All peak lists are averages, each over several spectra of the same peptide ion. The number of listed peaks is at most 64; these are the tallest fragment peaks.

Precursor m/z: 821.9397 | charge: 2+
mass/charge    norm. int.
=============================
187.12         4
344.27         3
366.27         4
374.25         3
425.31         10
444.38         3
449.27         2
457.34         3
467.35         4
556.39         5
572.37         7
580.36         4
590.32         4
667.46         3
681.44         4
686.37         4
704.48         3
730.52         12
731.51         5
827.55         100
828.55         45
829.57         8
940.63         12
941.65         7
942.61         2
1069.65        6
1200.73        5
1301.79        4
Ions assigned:
344.27	y3-NH3
425.31	b4-H2O
444.38	y4-H2O
556.39	b5-H2O
686.37	b6-NH3
730.52	y7
731.51	y7 13C
827.55	y8
828.55	y8 13C
940.63	y9
941.65	y9 13C
1069.65	y10
1200.73	y11
1301.79	y12
Ranking:
* DLLTMELPPGNTLTK (90%)
Backbone bonds with an ion: 6 of 14
Order taken from the database: D1-L3, P9-K15

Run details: Species: Zea mays. Fragmentation mode: HCD. Low-resolution MS/MS; allow 0.5 m/z on fragment masses.